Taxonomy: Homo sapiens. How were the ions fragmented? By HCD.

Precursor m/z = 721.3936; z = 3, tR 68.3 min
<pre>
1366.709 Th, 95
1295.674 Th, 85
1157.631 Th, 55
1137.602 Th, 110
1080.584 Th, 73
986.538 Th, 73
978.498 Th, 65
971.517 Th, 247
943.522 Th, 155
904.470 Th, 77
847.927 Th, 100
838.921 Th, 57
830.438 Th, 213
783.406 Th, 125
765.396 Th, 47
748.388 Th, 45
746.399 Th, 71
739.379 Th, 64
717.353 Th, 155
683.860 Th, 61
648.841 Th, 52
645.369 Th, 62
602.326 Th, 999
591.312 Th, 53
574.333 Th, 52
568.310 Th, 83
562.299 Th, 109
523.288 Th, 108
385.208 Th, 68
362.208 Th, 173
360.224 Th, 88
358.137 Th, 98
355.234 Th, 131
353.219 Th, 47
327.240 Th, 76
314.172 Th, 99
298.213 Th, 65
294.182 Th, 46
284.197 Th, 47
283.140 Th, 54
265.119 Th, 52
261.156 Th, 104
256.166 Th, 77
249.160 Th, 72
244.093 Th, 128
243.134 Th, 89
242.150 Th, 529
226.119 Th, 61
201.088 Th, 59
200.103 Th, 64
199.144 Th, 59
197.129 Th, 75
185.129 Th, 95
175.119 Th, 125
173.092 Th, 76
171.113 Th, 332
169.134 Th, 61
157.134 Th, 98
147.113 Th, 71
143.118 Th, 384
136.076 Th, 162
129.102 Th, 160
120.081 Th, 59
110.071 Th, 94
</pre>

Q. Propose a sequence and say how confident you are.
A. AVALLEAQAGTGHIIDPATSAR, confident

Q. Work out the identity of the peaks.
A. y6 (602.326) | b3 (242.150) | a2 (143.118) | b2 (171.113) | y8 (830.438) | y9 (943.522) | y7 (717.353) | b4 (355.234) | y16^2 (783.406) | y1 (175.119) | y11 (1137.602) | y17^2 (847.927) | internal LEA (314.172) | internal AL-CO (157.134) | internal AL (185.129) | y14 (1366.709) | immonium H (110.071) | internal LE (243.134) | y13 (1295.674) | y18^2 (904.470) | a4 (327.240) | internal AT (173.092) | y10 (1080.584) | internal ALL (298.213) | y15-NH3^2 (739.379) | internal AQ (200.103) | y14^2 (683.860) | internal EA (201.088) | y17-H2O^2 (838.921) | internal VAL (284.197)

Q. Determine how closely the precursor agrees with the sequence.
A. The calculated value is m/z 721.3903, and the resulting error is +4.5 ppm.

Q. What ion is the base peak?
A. m/z 602.326 is y6: the last 6 residues (PATSAR), charge 1+.